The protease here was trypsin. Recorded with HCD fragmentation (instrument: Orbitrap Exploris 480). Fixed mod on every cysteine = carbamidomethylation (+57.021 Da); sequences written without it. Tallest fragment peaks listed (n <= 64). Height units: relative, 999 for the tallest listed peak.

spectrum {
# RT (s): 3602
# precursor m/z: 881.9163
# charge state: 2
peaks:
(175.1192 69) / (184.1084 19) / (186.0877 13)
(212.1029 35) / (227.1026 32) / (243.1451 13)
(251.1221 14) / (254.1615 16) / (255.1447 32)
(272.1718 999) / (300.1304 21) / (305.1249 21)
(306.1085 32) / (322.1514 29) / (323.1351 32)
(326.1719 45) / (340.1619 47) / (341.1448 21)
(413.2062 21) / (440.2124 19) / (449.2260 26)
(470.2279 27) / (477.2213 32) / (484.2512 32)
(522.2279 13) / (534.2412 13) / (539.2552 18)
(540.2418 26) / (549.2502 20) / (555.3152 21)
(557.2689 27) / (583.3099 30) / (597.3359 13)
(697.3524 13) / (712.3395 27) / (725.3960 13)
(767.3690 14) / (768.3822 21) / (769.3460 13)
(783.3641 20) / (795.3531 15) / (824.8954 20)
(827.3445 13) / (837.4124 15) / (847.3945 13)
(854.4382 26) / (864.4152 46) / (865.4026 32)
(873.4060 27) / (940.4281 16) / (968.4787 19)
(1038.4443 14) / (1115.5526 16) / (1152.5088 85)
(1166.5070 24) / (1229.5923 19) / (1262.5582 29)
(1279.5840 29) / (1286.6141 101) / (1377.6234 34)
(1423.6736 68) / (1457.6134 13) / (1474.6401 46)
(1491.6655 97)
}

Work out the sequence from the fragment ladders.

The precursor sits at m/z 881.9163 with charge 2+, so the neutral mass is 1761.818 Da.

y series (read from the C-terminus; start 19.018, water plus a proton):
y1 175.1192: +156.1014 = R
y2 272.1718: +97.0526 = P
y4 484.2512: +212.0794 = a gap (could be D + P, in either order)
y5 597.3359: +113.0847 = L/I
y6 725.3960: +128.0601 = Q
y7 854.4382: +129.0422 = E
y8 968.4787: +114.0405 = N
y9 1115.5526: +147.0739 = F
y10 1229.5923: +114.0397 = N
y11 1286.6141: +57.0218 = G
y12 1423.6736: +137.0595 = H
Last y ion to whole peptide (MH+): 339.15 = a stretch of undetermined residues

The b series goes from the N-terminus, and its starting value is a proton (1.007):
b2 212.1029: +211.0956 = a gap (could be N + P, in either order)
b3 340.1619: +128.0590 = Q
b4 477.2213: +137.0594 = H
b5 534.2412: +57.0199 = G
b7 795.3531: +261.1119 = a gap (could be F + N, in either order)
b9 1038.4443: +243.0912 = a gap (could be D + Q, or E + N, or G + W, in either order)
b10 1166.5070: +128.0627 = Q
b11 1279.5840: +113.0770 = L/I
b13 1491.6655: +212.0815 = a gap (could be D + P, in either order)
Delta mass, final b ion to full peptide (MH+ minus water): 253.15 = a gap (could be P + R, in either order)

So far the sequence reads <211.0956>QHGNFNEQL<212.0815>PR, with masses in place of the unread parts. L stands for leucine or isoleucine, which have the same mass.

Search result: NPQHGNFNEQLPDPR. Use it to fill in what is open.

NP weighs 211.096, for the gap of 211.0956.
PD weighs 212.080, for the gap of 212.0815.
Peptide mass: 1761.818 Da (calculated).

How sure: high, 99%
Fragment assignments:
175.1192 → y1
184.1084 → a2
212.1029 → b2
254.1615 → y2-H2O
255.1447 → y2-NH3
272.1718 → y2
322.1514 → b3-H2O
323.1351 → b3-NH3
326.1719 → internal LPD
340.1619 → b3
449.2260 → a4
477.2213 → b4
484.2512 → y4
534.2412 → b5
597.3359 → y5
712.3395 → y12++
725.3960 → y6
767.3690 → y13-H2O++
795.3531 → b7
824.8954 → y14++
837.4124 → y7-NH3
854.4382 → y7
873.4060 → p-NH3++
968.4787 → y8
1038.4443 → b9
1115.5526 → y9
1166.5070 → b10
1229.5923 → y10
1262.5582 → b11-NH3
1279.5840 → b11
1286.6141 → y11
1423.6736 → y12
1474.6401 → b13-NH3
1491.6655 → b13